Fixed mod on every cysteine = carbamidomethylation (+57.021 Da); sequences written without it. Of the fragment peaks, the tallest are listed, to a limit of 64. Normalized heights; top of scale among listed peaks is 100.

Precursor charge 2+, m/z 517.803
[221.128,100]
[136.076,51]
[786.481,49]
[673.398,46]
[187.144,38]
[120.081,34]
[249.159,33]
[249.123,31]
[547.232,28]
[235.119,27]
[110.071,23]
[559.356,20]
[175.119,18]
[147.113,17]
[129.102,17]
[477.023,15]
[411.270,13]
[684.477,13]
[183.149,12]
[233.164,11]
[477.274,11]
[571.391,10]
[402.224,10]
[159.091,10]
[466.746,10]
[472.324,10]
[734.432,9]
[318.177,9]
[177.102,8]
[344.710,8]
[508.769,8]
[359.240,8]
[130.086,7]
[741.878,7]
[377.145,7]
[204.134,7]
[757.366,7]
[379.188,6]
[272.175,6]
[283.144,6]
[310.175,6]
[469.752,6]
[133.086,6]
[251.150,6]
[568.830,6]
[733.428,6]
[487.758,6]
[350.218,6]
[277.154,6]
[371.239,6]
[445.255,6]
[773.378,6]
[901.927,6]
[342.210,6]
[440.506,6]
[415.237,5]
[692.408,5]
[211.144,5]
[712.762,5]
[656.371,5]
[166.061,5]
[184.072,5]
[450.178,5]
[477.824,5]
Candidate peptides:
1. TFINSIIAR | firm
PTMs: none | Bond coverage: 6 of 8 | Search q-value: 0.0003 | Source protein: HMG-box transcription factor (A0A0F7SR21) | Position in protein: 698-706 | Observed mass: 1033.591 Da | Order taken from the database: T1-F2, I7-A8
Marked peaks: 120.081 (F immonium), 175.119 (y1+), 221.128 (a2+), 249.123 (b2+), 342.210 (y3-NH3+), 359.240 (y3+), 472.324 (y4+), 559.356 (y5+), 656.371 (y6-NH3+), 673.398 (y6+), 786.481 (y7+)

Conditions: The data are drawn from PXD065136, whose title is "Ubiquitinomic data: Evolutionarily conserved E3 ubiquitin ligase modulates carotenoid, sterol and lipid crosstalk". Derived from Phaffia rhodozyma. Conditions of this sample: strain: CBS 6938; material: cells; time: 12 h culture; extract: K-ε-GG ubiquitin remnant peptide enrichment. Proteins were digested with trypsin. The peptide ions were fragmented by HCD; the mass spectrometer was Q Exactive HF-X.